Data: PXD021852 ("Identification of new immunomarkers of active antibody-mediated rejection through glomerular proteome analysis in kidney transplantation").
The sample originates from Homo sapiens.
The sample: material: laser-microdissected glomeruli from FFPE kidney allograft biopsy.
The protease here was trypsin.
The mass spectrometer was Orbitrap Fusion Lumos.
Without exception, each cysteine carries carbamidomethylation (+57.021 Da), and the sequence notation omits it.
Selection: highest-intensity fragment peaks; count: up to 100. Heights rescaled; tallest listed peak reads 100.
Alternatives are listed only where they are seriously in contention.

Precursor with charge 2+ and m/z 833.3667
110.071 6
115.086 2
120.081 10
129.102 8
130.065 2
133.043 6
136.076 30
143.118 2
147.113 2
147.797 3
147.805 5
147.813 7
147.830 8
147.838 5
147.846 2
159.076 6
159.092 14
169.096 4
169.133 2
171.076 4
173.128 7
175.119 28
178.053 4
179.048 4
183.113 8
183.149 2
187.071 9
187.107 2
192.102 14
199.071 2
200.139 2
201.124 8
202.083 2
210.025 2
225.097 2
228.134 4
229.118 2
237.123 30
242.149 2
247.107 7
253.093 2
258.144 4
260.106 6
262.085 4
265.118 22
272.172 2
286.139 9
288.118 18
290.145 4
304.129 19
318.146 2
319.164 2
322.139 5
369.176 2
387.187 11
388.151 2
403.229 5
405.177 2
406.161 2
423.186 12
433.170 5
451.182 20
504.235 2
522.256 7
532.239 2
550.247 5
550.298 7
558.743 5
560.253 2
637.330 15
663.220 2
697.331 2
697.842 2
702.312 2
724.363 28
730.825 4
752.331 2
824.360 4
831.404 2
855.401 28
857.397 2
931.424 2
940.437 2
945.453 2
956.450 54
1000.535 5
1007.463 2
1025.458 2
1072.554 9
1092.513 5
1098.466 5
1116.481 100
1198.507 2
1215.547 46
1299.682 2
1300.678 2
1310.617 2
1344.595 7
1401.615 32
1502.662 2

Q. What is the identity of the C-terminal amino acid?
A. Arginine, i.e. R.

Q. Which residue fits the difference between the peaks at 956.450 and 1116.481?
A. Subtraction gives 160.031, which matches the residue mass of cysteine (C) with carbamidomethylation (160.031).

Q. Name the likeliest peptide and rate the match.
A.
1. YTGEVCTMSSFLDR (secure, 99%)

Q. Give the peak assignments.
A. y9 (1116.481) | y8 (956.450) | y10 (1215.547) | y12 (1401.615) | a2 (237.123) | Imm-Y (136.076) | y1 (175.119) | y7 (855.401) | y6 (724.363) | b2 (265.118) | b4 (451.182) | b3-H2O (304.129) | internal TGE (288.118) | y5 (637.330) | a4 (423.186) | internal TGEV (387.187) | Imm-F (120.081) | internal GE (187.071) | internal GEV (286.139) | internal EV-CO (201.124) | b2-H2O (247.107) | a5 (522.256) | y4 (550.298) | y11 (1344.595) | internal VC (260.106) | Imm-C(cam) (133.043) | internal TG (159.076) | b3 (322.139) | y9-H2O (1098.466) | y9^2+ (558.743) | b4-H2O (433.170) | y3 (403.229) | b5 (550.247) | y2 (290.145) | internal CT (262.085) | precursor-H2O^2+ (824.360) | y13 (1502.662) | internal EV (229.118) | b5-H2O (532.239)

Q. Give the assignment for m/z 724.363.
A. At m/z 724.363: y6, corresponding to the last 6 residues (SSFLDR), charge 1+.

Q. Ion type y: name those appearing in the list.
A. y1, y2, y3, y4, y5, y6, y7, y8, y9, y10, y11, y12 and y13.

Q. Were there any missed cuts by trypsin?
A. No missed sites.